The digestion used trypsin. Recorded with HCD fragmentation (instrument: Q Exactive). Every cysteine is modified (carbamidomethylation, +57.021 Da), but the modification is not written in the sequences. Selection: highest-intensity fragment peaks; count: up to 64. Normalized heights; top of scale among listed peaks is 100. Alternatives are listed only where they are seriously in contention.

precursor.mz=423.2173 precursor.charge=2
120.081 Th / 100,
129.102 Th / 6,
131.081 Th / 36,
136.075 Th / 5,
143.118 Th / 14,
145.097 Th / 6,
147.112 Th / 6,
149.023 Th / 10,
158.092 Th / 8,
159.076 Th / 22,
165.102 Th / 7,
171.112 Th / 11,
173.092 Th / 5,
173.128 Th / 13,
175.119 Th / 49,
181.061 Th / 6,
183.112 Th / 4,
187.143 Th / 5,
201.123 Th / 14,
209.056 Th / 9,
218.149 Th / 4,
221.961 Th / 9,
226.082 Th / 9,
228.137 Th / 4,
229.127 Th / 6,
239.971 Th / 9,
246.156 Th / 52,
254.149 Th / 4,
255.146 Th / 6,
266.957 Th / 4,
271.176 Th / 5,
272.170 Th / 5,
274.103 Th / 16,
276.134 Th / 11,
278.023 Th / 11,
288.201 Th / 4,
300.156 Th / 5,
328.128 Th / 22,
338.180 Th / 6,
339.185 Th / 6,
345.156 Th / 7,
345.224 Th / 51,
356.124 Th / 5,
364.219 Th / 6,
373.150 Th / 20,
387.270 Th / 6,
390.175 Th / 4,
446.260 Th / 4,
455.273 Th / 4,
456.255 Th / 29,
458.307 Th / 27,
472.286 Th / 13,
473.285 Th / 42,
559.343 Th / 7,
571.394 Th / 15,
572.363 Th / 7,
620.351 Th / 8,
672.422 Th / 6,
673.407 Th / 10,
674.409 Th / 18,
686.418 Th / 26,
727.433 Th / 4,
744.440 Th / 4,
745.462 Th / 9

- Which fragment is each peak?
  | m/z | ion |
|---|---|
| 175.12 | y1 +R |
| 246.16 | y2 +A |
| 345.22 | y3 +V |
| 473.29 | y4 +Q |
| 620.35 | y5 +F |
| 226.08 | b2 +(pyro)-QN |
| 373.15 | b3 +F |
| 158.09 | y1-NH3 |
| 229.13 | y2-NH3 |
| 455.27 | y4-H2O |
| 456.26 | y4-NH3 |
| 209.06 | b2-NH3 |
| 356.12 | b3-NH3 |
| 345.16 | a3 |
| 143.12 | VA-CO internal |
| 171.11 | VA internal |
| 276.13 | FQ internal |
| 390.18 | NFQ internal |
| 120.08 | imm F |

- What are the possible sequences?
  (pyro)-QNFQVAR [99%]

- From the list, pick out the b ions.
  b2 and b3.

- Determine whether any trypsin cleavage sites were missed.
  None.